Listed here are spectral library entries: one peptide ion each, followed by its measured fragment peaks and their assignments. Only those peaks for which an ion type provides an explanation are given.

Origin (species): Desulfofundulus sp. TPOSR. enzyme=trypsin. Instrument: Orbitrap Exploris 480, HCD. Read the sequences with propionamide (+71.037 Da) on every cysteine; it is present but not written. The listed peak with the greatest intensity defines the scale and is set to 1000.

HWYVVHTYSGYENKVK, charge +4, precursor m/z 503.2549
ion 685.350: 223 [b5] | ion 617.366: 210 [y5] | ion 615.793: 328 [b10++] |
ion 606.787: 331 [b10-H2O++] | ion 600.346: 135 [y5-NH3] | ion 586.281: 190 [b4] |
ion 578.267: 186 [b9-H2O++] | ion 488.321: 214 [y4] | ion 462.741: 127 [y8++] |
ion 462.228: 194 [b7++] | ion 411.708: 140 [b6++] | ion 324.146: 256 [b2] |
ion 147.113: 347 [y1] | ion 136.076: 1000 [immonium Y] | ion 130.087: 190 [y1-NH3] |
ion 129.103: 545 [y1-H2O] | ion 110.072: 810 [immonium H] | ion 102.055: 286 [immonium E]
Confidence: very strong, 99%

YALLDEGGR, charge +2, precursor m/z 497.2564
ion 830.441: 476 [y8] | ion 759.402: 1000 [y7] | ion 646.317: 927 [y6] |
ion 533.233: 902 [y5] | ion 516.209: 40 [y5-NH3] | ion 418.207: 413 [y4] |
ion 348.194: 160 [b3] | ion 289.163: 167 [y3] | ion 272.138: 38 [y3-NH3] |
ion 235.109: 728 [b2] | ion 227.177: 67 [int LL] | ion 207.114: 687 [a2] |
ion 199.181: 138 [int LL-CO] | ion 185.129: 45 [int AL] | ion 175.121: 52 [y1] |
ion 157.135: 39 [int AL-CO] | ion 136.076: 979 [immonium Y]
Confidence: very strong, 99%

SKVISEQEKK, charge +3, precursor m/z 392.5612
ion 861.476: 113 [y7] | ion 748.387: 571 [y6] | ion 730.376: 43 [y6-H2O] |
ion 661.357: 87 [y5] | ion 532.311: 88 [y4] | ion 515.287: 92 [b9++] |
ion 514.297: 47 [y4-H2O] | ion 480.773: 180 [y8++] | ion 474.183: 36 [int SEQE] |
ion 431.240: 196 [y7++] | ion 428.287: 64 [b4] | ion 404.253: 47 [y3] |
ion 386.890: 57 [precursor-NH3+++] | ion 386.560: 35 [precursor-H2O+++] | ion 386.244: 34 [y3-H2O] |
ion 374.698: 96 [y6++] | ion 315.205: 131 [b3] | ion 297.194: 50 [b3-H2O] |
ion 275.211: 79 [y2] | ion 258.146: 43 [y4-NH3++] | ion 216.135: 200 [b2] |
ion 213.161: 90 [int VI] | ion 198.125: 39 [b2-H2O] | ion 185.166: 357 [int VI-CO] |
ion 147.113: 110 [y1] | ion 130.087: 51 [y1-NH3] | ion 129.595: 34 [y2-NH3++] |
ion 129.103: 1000 [y1-H2O] | ion 102.056: 102 [immonium E] | ion 101.072: 46 [immonium Q]
Confidence: very strong, 99%

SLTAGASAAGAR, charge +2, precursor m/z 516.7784
ion 815.397: 71 [y10-NH3] | ion 731.383: 91 [y9] | ion 660.345: 160 [y8] |
ion 603.323: 49 [y7] | ion 532.286: 54 [y6] | ion 407.713: 43 [y10-H2O++] |
ion 284.164: 34 [b3-H2O] | ion 201.126: 40 [b2] | ion 200.104: 1000 [int AGA] |
ion 175.119: 140 [y1] | ion 173.129: 119 [a2]
Confidence: very strong, 99%

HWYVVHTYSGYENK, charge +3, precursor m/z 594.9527
ion 1098.499: 67 [y9] | ion 961.428: 182 [y8] | ion 860.379: 132 [y7] |
ion 823.391: 54 [y13++] | ion 721.338: 52 [y12-H2O++] | ion 697.322: 162 [y6] |
ion 685.349: 204 [b5] | ion 615.794: 58 [b10++] | ion 606.787: 60 [b10-H2O++] |
ion 589.279: 151 [precursor-NH3+++] | ion 586.278: 142 [b4] | ion 549.748: 58 [y9++] |
ion 540.743: 52 [y9-H2O++] | ion 487.210: 58 [b3] | ion 462.232: 126 [b7++] |
ion 453.227: 56 [b7-H2O++] | ion 411.708: 124 [b6++] | ion 350.151: 58 [int WY] |
ion 324.147: 238 [b2] | ion 296.152: 213 [a2] | ion 261.157: 158 [y2] |
ion 244.130: 149 [y2-NH3] | ion 147.114: 98 [y1] | ion 136.076: 124 [immonium Y] |
ion 130.087: 71 [y1-NH3] | ion 129.103: 331 [y1-H2O] | ion 110.072: 1000 [immonium H]
Confidence: strong, 90%